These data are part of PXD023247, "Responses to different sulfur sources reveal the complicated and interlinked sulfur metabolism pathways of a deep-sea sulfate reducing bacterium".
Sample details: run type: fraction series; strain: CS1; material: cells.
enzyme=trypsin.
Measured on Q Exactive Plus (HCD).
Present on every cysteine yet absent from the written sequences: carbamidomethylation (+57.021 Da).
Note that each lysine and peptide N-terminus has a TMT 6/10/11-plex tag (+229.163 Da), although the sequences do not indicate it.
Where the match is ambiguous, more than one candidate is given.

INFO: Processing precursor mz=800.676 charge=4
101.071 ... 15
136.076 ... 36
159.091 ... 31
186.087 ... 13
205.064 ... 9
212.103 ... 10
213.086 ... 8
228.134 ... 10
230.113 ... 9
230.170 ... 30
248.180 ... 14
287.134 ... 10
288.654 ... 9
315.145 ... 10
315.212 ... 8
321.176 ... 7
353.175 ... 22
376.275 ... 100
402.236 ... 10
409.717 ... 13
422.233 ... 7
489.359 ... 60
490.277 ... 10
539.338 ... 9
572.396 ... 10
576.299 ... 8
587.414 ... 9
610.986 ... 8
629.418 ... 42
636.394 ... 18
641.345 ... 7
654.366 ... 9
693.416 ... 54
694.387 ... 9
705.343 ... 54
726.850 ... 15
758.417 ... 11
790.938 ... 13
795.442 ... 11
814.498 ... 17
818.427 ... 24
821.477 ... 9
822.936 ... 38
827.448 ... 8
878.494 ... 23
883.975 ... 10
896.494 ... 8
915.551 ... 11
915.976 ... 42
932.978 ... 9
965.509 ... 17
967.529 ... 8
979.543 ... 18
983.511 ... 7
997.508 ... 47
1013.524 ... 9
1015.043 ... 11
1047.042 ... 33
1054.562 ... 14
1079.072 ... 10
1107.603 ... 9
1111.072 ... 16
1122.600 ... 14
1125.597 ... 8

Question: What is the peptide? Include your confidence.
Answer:
#1 AAGM[Oxidation]ELPDKQEWYVQTGQGM[Oxidation]LK | 0.99

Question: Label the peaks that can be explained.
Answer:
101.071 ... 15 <Q immonium>
136.076 ... 36 <Y immonium>
159.091 ... 31 <W immonium>
186.087 ... 13 <int. GQ>
205.064 ... 9 <int. GM[Oxidation]>
212.103 ... 10 <int. QT-H2O>
213.086 ... 8 <int. PD>
228.134 ... 10 <int. VQ>
230.113 ... 9 <int. QT>
230.170 ... 30 <tag ion>
248.180 ... 14 <none>
287.134 ... 10 <int. QTG>
288.654 ... 9 <none>
315.145 ... 10 <none>
315.212 ... 8 <none>
321.176 ... 7 <none>
353.175 ... 22 <none>
376.275 ... 100 <y1>
402.236 ... 10 <none>
409.717 ... 13 <none>
422.233 ... 7 <none>
489.359 ... 60 <y2>
490.277 ... 10 <y7++>
539.338 ... 9 <none>
572.396 ... 10 <y3-CH4SO>
576.299 ... 8 <b4>
587.414 ... 9 <none>
610.986 ... 8 <none>
629.418 ... 42 <y4-CH4SO>
636.394 ... 18 <y3>
641.345 ... 7 <b5-CH4SO>
654.366 ... 9 <none>
693.416 ... 54 <y4>
694.387 ... 9 <b9++>
705.343 ... 54 <b5>
726.850 ... 15 <none>
758.417 ... 11 <b10++>
790.938 ... 13 <none>
795.442 ... 11 <none>
814.498 ... 17 <y6-CH4SO>
818.427 ... 24 <b6>
821.477 ... 9 <y5>
822.936 ... 38 <b11++>
827.448 ... 8 <int. PDKQE>
878.494 ... 23 <y6>
883.975 ... 10 <none>
896.494 ... 8 <none>
915.551 ... 11 <y7-CH4SO>
915.976 ... 42 <b12++>
932.978 ... 9 <none>
965.509 ... 17 <none>
967.529 ... 8 <none>
979.543 ... 18 <y7>
983.511 ... 7 <none>
997.508 ... 47 <b13++>
1013.524 ... 9 <int. PDKQEW>
1015.043 ... 11 <none>
1047.042 ... 33 <b14++>
1054.562 ... 14 <none>
1079.072 ... 10 <none>
1107.603 ... 9 <y8>
1111.072 ... 16 <b15++>
1122.600 ... 14 <none>
1125.597 ... 8 <none>

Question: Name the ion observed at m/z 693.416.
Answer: For m/z 693.416, the assignment is y4: the last 4 residues (GMLK), charge 1+.

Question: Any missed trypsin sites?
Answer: 1 found, after K9.